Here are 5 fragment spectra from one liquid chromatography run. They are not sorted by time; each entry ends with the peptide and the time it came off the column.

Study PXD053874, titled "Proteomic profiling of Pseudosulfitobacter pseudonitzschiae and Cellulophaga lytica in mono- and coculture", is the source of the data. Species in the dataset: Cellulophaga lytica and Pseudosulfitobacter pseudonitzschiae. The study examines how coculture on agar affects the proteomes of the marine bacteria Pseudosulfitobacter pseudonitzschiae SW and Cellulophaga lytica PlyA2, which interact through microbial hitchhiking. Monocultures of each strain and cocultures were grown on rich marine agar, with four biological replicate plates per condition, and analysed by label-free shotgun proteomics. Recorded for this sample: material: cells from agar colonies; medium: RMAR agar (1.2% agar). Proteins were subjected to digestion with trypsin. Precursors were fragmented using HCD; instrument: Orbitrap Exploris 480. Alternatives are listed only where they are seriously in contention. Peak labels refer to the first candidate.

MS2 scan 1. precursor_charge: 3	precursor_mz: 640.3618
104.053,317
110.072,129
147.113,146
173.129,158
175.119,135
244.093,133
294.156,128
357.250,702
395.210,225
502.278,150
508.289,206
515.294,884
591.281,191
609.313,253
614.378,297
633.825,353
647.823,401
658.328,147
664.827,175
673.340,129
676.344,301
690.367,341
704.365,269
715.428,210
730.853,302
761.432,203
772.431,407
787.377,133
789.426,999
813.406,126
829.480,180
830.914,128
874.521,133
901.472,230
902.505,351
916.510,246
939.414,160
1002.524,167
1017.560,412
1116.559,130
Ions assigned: 147.113 is y1 | 357.250 is y3 | 395.210 is b7++ | 502.278 is b9++ | 614.378 is y6 | 658.328 is b6-H2O | 676.344 is b6 | 715.428 is y7 | 761.432 is a7 | 789.426 is b7 | 829.480 is y8 | 902.505 is b8 | 916.510 is y9 | 1017.560 is y10
Candidates, best first:
1) YRTPGTLITSNTSGIPIK (0.99)
Eluted at 27.2 min

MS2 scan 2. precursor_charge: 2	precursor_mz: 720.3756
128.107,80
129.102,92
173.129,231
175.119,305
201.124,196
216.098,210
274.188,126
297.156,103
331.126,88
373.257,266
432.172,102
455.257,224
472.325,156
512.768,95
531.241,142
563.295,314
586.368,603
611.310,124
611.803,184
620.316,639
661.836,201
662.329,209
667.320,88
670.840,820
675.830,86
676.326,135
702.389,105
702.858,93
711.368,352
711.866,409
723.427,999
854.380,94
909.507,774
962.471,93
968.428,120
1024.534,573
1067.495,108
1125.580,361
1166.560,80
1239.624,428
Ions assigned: 173.129 is a2 | 175.119 is y1 | 201.124 is b2 | 216.098 is int TN | 274.188 is y2 | 297.156 is b3-H2O | 331.126 is int NTD | 373.257 is y3 | 432.172 is int TNTD | 455.257 is y7++ | 472.325 is y4 | 512.768 is y8++ | 531.241 is b5 | 563.295 is y9++ | 586.368 is y5 | 611.310 is y10-H2O++ | 611.803 is y10-NH3++ | 620.316 is y10++ | 661.836 is y11-H2O++ | 662.329 is y11-NH3++ | 670.840 is y11++ | 711.368 is prec-H2O++ | 711.866 is prec-NH3++ | 723.427 is y6 | 854.380 is b7 | 909.507 is y7 | 968.428 is b8 | 1024.534 is y8 | 1067.495 is b9 | 1125.580 is y9 | 1166.560 is b10 | 1239.624 is y10
Candidates, best first:
1) VTNTDWHNVVVR (0.99)
Eluted at 22.3 min

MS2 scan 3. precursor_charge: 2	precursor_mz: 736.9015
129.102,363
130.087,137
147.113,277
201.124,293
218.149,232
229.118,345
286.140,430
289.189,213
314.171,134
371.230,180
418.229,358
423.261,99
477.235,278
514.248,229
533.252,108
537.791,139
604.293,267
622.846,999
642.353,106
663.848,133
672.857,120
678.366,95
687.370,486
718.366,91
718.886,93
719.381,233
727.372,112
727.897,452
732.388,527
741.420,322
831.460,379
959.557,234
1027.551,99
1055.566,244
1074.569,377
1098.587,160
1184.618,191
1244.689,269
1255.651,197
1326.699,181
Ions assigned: 129.102 is y1-H2O | 130.087 is y1-NH3 | 147.113 is y1 | 201.124 is a2 | 218.149 is y2 | 229.118 is b2 | 286.140 is b3 | 289.189 is y3 | 418.229 is y4 | 514.248 is b5 | 533.252 is y5 | 537.791 is y10++ | 604.293 is y6 | 622.846 is y12++ | 642.353 is b6 | 663.848 is b13++ | 678.366 is y13-H2O++ | 687.370 is y13++ | 727.897 is prec-H2O++ | 732.388 is y7 | 741.420 is b7 | 831.460 is y8 | 959.557 is y9 | 1055.566 is b10 | 1074.569 is y10 | 1184.618 is b11 | 1244.689 is y12 | 1255.651 is b12 | 1326.699 is b13
Candidates, best first:
1) VEGLDKVKADEAAK (0.99)
Eluted at 12.9 min

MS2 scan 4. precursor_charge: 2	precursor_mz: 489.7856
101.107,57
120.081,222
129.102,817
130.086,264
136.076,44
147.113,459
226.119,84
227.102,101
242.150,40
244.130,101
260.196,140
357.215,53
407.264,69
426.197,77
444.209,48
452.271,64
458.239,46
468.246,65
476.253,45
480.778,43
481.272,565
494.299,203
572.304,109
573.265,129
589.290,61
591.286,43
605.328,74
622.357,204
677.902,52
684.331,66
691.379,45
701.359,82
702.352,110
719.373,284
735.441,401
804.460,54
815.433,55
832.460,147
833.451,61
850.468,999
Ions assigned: 101.107 is a1 | 120.081 is F immonium | 129.102 is y1-H2O | 130.086 is y1-NH3 | 147.113 is y1 | 226.119 is b2-H2O | 227.102 is b2-NH3 | 242.150 is int IQ | 244.130 is b2 | 260.196 is y2 | 357.215 is b3 | 407.264 is y3 | 444.209 is int DIQS | 468.246 is b4-NH3 | 476.253 is int IQSF | 480.778 is prec-H2O++ | 481.272 is prec-NH3++ | 494.299 is y4 | 572.304 is b5 | 605.328 is y5-NH3 | 622.357 is y5 | 691.379 is a6 | 701.359 is b6-H2O | 702.352 is b6-NH3 | 719.373 is b6 | 735.441 is y6 | 804.460 is a7 | 815.433 is b7-NH3 | 832.460 is b7 | 850.468 is y7
Candidates, best first:
1) KDIQSFIK (0.99)
Eluted at 20.6 min

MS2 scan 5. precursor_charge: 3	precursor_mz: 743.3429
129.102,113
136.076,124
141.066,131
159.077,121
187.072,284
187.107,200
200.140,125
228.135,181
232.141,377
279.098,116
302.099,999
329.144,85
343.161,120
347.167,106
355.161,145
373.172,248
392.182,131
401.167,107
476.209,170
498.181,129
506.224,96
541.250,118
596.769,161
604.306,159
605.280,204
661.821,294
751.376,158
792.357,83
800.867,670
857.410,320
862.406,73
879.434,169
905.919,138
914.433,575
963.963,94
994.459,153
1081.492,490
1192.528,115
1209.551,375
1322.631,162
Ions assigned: 136.076 is Y immonium | 159.077 is a2 | 187.072 is b2 | 200.140 is int NL-CO | 228.135 is int NL | 232.141 is y2 | 279.098 is int DY | 302.099 is b3 | 329.144 is int DVN | 343.161 is int NLD | 347.167 is y3 | 373.172 is a4 | 392.182 is int LDY | 401.167 is b4 | 476.209 is y4 | 498.181 is b5-NH3 | 506.224 is int NLDY | 541.250 is y9++ | 596.769 is y10-NH3++ | 604.306 is y5 | 605.280 is y10++ | 661.821 is y11++ | 751.376 is y6 | 792.357 is y13-NH3++ | 800.867 is y13++ | 857.410 is y14++ | 862.406 is y7-NH3 | 879.434 is y7 | 905.919 is y15-NH3++ | 914.433 is y15++ | 963.963 is y16++ | 994.459 is y8 | 1081.492 is y9 | 1192.528 is y10-NH3 | 1209.551 is y10 | 1322.631 is y11
Candidates, best first:
1) ADDVNLDYLQSDQFKEDGR (0.99)
Eluted at 29.2 min